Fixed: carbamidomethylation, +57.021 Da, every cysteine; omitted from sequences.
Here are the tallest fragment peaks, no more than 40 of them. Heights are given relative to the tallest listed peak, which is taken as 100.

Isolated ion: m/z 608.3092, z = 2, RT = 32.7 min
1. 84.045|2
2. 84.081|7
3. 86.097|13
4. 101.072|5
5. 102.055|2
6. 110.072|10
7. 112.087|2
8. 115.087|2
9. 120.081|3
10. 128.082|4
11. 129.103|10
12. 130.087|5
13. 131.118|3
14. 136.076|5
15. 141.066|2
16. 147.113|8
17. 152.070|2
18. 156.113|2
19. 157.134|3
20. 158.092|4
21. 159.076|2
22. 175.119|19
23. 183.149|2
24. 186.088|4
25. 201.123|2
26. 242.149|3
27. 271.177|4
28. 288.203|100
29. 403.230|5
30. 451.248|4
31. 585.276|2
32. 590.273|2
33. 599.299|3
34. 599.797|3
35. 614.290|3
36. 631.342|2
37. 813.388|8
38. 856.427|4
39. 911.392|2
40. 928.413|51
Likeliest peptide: ANENRLDDIR
Reliability: 0.99
Other candidates: none
Calculated monoisotopic mass: 1214.6004 Da | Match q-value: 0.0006 | Source protein: Spectrin alpha chain (spc-1, Q21408) | Protein positions: 640-649 | Taxon: Caenorhabditis elegans | Neutral mass: 1214.604 Da
Fragment matches:
- y2, 288.203
- b8, 928.413
- y1, 175.119
- L/I immonium, 86.097
- b7, 813.388
- y3, 403.230
- y7(2+), 451.248
- a2, 158.092
- b2, 186.088
- y2-NH3, 271.177
- p-NH3(2+), 599.797
- p-H2O(2+), 599.299
- b8-NH3, 911.392
- E-H2O immonium, 84.045
- E immonium, 102.055
- b5, 585.276
- R-NH3 immonium, 112.087
- y5, 631.342

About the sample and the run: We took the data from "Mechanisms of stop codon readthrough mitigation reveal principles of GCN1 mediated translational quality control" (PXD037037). The study covers Caenorhabditis elegans and Homo sapiens. Enzyme: trypsin. Fragmentation was carried out by HCD, with Q Exactive HF as the instrument.